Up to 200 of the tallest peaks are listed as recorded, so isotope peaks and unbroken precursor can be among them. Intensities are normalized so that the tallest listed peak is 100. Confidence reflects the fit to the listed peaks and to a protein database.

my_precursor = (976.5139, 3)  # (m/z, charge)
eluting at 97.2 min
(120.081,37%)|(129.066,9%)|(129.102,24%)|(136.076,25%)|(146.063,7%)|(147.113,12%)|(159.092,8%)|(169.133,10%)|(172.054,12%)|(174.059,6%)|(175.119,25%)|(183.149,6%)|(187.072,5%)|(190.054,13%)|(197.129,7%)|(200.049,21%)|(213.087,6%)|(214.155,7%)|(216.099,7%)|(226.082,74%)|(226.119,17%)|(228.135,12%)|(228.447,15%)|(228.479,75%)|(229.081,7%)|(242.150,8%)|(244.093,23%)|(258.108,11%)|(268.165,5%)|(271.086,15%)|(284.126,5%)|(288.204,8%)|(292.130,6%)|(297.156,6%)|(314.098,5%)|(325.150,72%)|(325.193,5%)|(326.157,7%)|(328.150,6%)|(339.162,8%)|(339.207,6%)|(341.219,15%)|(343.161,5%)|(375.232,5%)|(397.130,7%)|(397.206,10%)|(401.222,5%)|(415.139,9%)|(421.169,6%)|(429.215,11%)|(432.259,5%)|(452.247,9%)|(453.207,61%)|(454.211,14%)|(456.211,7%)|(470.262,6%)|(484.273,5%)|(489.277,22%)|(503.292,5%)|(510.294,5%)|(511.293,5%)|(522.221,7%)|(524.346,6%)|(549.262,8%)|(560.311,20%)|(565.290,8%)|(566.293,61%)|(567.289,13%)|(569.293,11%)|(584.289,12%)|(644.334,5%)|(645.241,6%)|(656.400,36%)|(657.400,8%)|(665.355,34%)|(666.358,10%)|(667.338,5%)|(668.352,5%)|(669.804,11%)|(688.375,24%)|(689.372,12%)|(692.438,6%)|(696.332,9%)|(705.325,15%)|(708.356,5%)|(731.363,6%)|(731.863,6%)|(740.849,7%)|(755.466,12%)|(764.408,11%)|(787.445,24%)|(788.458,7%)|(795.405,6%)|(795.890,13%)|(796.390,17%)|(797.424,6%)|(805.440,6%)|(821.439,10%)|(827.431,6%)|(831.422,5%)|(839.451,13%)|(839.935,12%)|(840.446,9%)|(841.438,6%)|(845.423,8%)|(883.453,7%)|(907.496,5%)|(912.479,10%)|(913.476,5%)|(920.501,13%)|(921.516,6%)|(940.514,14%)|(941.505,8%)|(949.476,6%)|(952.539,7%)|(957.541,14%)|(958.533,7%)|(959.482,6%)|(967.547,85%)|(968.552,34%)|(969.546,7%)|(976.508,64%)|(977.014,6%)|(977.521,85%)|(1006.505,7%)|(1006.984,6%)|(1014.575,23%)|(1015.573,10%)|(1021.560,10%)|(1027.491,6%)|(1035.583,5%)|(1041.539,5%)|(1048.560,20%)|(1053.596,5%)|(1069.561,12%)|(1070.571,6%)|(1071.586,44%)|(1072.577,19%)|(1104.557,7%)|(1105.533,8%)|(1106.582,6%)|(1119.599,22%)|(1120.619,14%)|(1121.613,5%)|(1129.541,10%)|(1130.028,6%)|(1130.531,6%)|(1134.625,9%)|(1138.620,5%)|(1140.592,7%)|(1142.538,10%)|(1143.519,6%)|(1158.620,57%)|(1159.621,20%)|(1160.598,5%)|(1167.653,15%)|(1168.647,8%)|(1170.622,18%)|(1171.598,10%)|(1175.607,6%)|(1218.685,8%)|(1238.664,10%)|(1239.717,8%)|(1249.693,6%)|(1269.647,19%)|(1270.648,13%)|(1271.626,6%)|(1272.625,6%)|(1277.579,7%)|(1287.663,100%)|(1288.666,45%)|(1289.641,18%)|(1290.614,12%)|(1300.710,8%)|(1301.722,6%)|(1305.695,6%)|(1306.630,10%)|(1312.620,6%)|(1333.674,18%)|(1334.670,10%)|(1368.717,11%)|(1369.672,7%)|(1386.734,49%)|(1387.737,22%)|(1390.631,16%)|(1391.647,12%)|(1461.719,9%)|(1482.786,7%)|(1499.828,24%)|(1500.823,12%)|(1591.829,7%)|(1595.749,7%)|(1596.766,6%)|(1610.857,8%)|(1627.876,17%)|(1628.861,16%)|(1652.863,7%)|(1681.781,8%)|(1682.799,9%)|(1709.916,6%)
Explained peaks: 147.113 [y1 +K]; 656.400 [y6]; 755.466 [y7 +V]; 967.547 [y9 +PD]; 484.273 [y9++]; 1167.653 [y11 +SL]; 1249.693 [y23++]; 827.431 [b8]; 940.514 [b9 +I]; 1069.561 [b10 +E]; 1170.622 [b11 +T]; 1333.674 [b12 +Y]; 667.338 [b12++]; 1461.719 [b13 +Q]; 731.363 [b13++]; 795.890 [b14++ +E]; 845.423 [b15++ +V]; 129.102 [y1-H2O]; 1106.582 [y21-NH3++]; 314.098 [b3-NH3]; 136.076 [immonium Y]; 657.400 [y6 isotope]; 731.863 [b13++ isotope]; 796.390 [b14++ isotope]; 968.552 [y9 isotope]; 1070.571 [b10 isotope]; 1168.647 [y11 isotope]; 1334.670 [b12 isotope]
Candidate sequences:
1) SNEVLRGAIETYQEVASLPDVPADLLK - fairly high, 90%
Modifications: none
Molecular formula: C129H211N33O44
Monoisotopic mass: 2926.5288 Da
Error: -3.0 ppm
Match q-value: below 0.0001
From protein: Aspartyl/asparaginyl beta-hydroxylase (ASPH, Q12797)
Position in protein: 394-420
Species: Homo sapiens
Neutral mass: 2926.520 Da

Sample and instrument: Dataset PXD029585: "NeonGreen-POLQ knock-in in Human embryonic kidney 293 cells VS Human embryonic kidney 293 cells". Source species: Homo sapiens. Conditions of this sample: strain: HEK-293T; material: nuclear extract; extract: mNeonGreen-Trap immunoprecipitation. Protease used: trypsin. Peptides were fragmented with HCD and the spectra were recorded on Orbitrap Exploris 480.